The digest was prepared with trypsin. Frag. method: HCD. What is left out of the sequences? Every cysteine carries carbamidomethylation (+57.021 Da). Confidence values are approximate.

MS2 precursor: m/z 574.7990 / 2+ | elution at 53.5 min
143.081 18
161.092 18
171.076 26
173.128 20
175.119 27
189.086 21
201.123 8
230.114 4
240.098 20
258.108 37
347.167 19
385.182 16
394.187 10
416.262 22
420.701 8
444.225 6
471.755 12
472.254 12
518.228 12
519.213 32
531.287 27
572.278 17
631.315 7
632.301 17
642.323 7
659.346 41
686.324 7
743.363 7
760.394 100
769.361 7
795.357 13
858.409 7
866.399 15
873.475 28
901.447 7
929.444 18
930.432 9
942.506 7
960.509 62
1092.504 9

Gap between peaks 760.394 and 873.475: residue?
Spacing 113.081 -> leucine or isoleucine (L/I), residue mass 113.084.

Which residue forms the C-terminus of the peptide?
Arginine, i.e. R.

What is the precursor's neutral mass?
1147.583 Da. Working: subtract the proton mass 1.00728 from the m/z, then multiply by 2.

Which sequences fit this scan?
  STSLTQDQIR | 0.99

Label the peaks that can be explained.
161.092: a2, 171.076: b2-H2O, 173.128: int SL-CO, 175.119: y1, 189.086: b2, 201.123: int SL, 230.114: int TQ, 258.108: b3-H2O, 416.262: y3, 471.755: y8-H2O++, 472.254: y8-H2O++ isotope, 531.287: y4, 642.323: y5-NH3, 659.346: y5, 743.363: y6-NH3, 760.394: y6, 873.475: y7, 942.506: y8-H2O, 960.509: y8

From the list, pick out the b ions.
b2.

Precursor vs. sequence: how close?
The mass error is +0.1 ppm, as the calculated m/z is 574.7989.

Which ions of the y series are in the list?
y1, y3, y4, y5, y6, y7 and y8.